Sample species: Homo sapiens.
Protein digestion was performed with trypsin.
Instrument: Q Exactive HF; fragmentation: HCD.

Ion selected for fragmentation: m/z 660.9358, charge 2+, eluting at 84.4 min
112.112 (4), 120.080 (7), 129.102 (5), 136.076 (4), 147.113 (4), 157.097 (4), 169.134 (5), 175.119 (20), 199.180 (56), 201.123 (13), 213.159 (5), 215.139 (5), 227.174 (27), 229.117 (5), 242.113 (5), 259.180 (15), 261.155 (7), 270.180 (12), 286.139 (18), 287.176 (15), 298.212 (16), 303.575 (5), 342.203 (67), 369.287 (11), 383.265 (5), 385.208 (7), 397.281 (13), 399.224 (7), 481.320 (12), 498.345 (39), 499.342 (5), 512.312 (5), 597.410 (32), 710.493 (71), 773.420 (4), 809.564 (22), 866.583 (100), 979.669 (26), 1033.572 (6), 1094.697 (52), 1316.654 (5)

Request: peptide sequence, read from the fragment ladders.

The precursor at m/z 660.9358 with charge 2+ has a neutral mass of 1319.857 Da.

The y-ion series, read from the C-terminus, with a start of 19.018 (water plus a proton):
y1 175.119: +156.101 = R
y? 498.345: +323.226 = a gap, left open
y? 597.410: +99.065 = V
y? 710.493: +113.083 = L/I
y? 809.564: +99.071 = V
y? 866.583: +57.019 = G
y? 979.669: +113.086 = L/I
y? 1094.697: +115.028 = D
Subtract the last y ion from the whole peptide (MH+): 226.17 = a mass that would fit L/I + L/I

Start at 1.007 (a proton) and follow the b series from the N-terminus:
b2 227.174: +226.167 = a mass that would fit L/I + L/I
b3 342.203: +115.029 = D
b5 512.312: +170.109 = tentatively A + V, or G + L/I, order unknown

Combined: {226.167}DLGVLV{323.226}R. These steps give only the mass of each gap. L = Leu or Ile.

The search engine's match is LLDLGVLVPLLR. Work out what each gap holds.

LL weighs 226.168, for the gap of 226.167.
PLL weighs 323.221, for the gap of 323.226.
The peptide's calculated mass is 1319.854 Da.

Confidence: 0.99
Peak annotations:
129.102 int. GV-CO
157.097 int. GV
175.119 y1
199.180 a2
201.123 int. LD-CO
213.159 int. VL
227.174 b2
229.117 int. LD
270.180 int. LGV
286.139 int. DLG
342.203 b3
383.265 int. LGVL
385.208 int. DLGV
399.224 int. LDLG
481.320 y4-NH3
498.345 y4
512.312 b5
597.410 y5
710.493 y6
809.564 y7
866.583 y8
979.669 y9
1094.697 y10